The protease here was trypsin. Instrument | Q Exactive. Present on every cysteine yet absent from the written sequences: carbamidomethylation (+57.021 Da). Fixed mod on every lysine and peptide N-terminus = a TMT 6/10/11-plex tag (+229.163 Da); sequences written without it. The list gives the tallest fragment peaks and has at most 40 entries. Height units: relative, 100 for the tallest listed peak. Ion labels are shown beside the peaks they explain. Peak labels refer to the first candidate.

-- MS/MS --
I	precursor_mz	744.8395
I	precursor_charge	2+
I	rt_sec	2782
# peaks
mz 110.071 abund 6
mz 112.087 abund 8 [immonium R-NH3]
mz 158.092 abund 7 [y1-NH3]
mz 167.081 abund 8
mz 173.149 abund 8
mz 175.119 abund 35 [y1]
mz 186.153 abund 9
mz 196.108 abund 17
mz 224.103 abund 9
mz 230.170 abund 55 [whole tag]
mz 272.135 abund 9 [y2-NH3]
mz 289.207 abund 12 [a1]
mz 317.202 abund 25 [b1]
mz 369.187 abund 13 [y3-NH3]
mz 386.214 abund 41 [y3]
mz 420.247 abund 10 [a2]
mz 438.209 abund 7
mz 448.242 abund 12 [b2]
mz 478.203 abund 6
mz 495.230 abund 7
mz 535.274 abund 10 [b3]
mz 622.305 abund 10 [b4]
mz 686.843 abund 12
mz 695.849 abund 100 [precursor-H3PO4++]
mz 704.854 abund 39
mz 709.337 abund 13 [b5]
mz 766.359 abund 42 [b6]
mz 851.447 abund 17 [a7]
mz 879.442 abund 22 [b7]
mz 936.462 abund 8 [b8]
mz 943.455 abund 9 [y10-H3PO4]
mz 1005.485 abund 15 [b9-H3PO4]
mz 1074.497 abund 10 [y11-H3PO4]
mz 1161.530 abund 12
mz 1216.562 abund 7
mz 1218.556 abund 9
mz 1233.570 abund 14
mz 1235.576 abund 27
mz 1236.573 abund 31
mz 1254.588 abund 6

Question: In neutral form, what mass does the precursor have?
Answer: It comes to 1487.664 Da, via (m/z − 1.00728) × 2.

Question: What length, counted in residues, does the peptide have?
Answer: 12 amino acid residues.

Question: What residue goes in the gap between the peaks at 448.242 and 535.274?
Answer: The gap amounts to 87.032; the matching residue is serine (S) at residue mass 87.032.

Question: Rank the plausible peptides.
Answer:
1. SMSSSGLGS(+79.97)PNR	0.99

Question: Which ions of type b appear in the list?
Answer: b1, b2, b3, b4, b5, b6, b7 and b8.

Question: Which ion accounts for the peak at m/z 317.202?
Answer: The ion b1 gives the peak at m/z 317.202; it corresponds to the first residue (S), charge 1+.

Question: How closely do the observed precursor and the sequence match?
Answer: We calculate m/z 744.8394, so the error is +0.1 ppm.

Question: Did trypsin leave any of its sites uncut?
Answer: It has none.